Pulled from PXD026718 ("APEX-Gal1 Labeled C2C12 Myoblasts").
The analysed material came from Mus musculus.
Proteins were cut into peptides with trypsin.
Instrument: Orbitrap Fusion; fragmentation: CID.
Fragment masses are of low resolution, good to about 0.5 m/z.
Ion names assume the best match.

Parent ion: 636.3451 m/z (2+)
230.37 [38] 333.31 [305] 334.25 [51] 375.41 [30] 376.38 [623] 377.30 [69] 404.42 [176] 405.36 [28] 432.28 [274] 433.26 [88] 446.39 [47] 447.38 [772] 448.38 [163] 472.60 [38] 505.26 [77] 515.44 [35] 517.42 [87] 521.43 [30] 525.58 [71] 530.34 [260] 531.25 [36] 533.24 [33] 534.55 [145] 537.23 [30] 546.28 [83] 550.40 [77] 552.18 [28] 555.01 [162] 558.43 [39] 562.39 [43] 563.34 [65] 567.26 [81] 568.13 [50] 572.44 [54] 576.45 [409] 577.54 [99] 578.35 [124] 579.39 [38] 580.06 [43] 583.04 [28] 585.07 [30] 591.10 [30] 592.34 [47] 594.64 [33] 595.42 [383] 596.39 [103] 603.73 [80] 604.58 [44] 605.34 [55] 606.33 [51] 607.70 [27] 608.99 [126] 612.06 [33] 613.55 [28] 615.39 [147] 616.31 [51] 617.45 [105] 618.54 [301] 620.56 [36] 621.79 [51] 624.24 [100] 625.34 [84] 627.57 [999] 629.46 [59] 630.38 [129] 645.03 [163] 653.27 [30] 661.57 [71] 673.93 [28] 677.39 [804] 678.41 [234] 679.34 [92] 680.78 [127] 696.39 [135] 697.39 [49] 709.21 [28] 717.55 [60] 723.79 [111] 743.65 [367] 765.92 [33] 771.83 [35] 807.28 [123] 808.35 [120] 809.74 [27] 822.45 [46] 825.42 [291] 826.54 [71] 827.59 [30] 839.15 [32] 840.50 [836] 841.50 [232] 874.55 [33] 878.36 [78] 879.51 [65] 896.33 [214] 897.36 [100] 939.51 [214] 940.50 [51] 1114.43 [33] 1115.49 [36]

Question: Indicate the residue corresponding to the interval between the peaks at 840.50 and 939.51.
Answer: Subtraction gives 99.01, which matches the residue mass of valine (V) (99.07).

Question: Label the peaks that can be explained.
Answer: b3 = 333.31 | y1 = 376.38 | y1 iso1 = 377.30 | b4 = 432.28 | b4 iso1 = 433.26 | y2 = 447.38 | y2 iso1 = 448.38 | y7++ = 534.55 | y3-H2O = 558.43 | y3 = 576.45 | y3 iso1 = 577.54 | b5-NH3 = 578.35 | b5-NH3 iso1 = 579.39 | b5 = 595.42 | b5 iso1 = 596.39 | prec-H2O++ = 627.57 | y4 = 677.39 | b6 = 696.39 | b6 iso1 = 697.39 | y5-H2O = 822.45 | b7 = 825.42 | b7 iso1 = 826.54 | y5 = 840.50 | y5 iso1 = 841.50 | b8-H2O = 878.36 | b8 = 896.33 | b8 iso1 = 897.36 | y6 = 939.51 | y6 iso1 = 940.50

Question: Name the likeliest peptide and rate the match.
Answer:
#1 FGQVYTEAK[TMT6plex] - very strong

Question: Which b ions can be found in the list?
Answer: b3, b4, b5, b6, b7 and b8.

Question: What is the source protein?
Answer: Dolichyl-diphosphooligosaccharide--protein glycosyltransferase subunit STT3A (Stt3a, P46978), residues 647 to 655.